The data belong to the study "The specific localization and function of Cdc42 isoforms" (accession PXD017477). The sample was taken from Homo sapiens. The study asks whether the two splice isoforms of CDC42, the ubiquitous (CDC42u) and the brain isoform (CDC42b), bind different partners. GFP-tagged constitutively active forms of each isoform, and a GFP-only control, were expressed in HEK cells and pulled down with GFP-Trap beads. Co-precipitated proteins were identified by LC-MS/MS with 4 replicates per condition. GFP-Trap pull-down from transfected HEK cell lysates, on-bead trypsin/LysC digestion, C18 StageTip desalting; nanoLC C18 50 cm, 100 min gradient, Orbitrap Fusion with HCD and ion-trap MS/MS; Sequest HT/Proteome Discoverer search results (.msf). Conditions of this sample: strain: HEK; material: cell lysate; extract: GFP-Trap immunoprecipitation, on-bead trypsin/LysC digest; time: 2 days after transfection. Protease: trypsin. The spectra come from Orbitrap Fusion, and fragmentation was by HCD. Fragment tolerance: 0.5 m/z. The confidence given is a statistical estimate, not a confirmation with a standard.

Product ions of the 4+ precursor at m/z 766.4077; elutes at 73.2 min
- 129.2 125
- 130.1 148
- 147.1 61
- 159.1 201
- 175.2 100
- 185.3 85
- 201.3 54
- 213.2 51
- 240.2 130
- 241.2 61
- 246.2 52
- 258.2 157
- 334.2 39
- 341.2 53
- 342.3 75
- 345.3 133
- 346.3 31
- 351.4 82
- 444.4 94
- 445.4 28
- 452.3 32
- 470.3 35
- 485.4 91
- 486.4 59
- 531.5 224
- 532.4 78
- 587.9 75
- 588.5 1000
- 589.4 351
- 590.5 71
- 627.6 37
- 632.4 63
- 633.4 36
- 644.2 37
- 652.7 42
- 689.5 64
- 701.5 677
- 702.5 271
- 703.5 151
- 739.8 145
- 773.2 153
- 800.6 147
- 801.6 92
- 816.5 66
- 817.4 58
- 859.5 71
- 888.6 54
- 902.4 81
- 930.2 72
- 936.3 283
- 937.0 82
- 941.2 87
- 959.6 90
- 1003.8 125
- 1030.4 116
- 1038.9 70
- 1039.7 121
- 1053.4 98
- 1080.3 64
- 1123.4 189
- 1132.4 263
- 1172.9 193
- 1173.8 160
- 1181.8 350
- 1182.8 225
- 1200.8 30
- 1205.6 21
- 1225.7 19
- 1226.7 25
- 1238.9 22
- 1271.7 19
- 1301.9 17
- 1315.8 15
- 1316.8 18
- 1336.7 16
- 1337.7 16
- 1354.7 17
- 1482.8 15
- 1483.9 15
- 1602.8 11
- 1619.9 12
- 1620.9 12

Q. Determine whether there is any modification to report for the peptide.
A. No, there is none to report.

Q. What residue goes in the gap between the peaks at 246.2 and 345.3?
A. Observed difference: 99.1. Matching residue: valine (V). Residue mass: 99.1.

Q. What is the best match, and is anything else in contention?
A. EQTEQILRDIQQHKEEAWVIGSVVAR
Confidence in the match: secure, 99%
Competing matches: -

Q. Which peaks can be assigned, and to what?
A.
159.1 → imm. W
175.2 → y1
240.2 → b2-H2O
246.2 → y2
258.2 → b2
341.2 → b3-H2O
345.3 → y3
351.4 → y7 2+
444.4 → y4
445.4 → y4 isotope
470.3 → b4-H2O
531.5 → y5
532.4 → y5 isotope
588.5 → y6
589.4 → y6 isotope
689.5 → y18 3+
701.5 → y7
702.5 → y7 isotope
773.2 → y20-H2O 3+ or y20-NH3 3+
800.6 → y8
801.6 → y8 isotope
859.5 → y22 3+
902.4 → y23 3+
936.3 → y24 3+
1003.8 → b16 2+
1030.4 → b17-H2O 2+
1123.4 → b18-H2O 2+
1132.4 → b18 2+
1172.9 → b19-H2O 2+
1181.8 → b19 2+
1226.7 → b10
1315.8 → y12
1354.7 → b11
1482.8 → b12
1483.9 → b12 isotope
1619.9 → b13
1620.9 → b13 isotope

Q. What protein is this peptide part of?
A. Trifunctional purine biosynthetic protein adenosine-3 (GART, P22102), residues 744 to 769.

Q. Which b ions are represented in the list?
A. b2, b10, b11, b12, b13, b16, b18 and b19.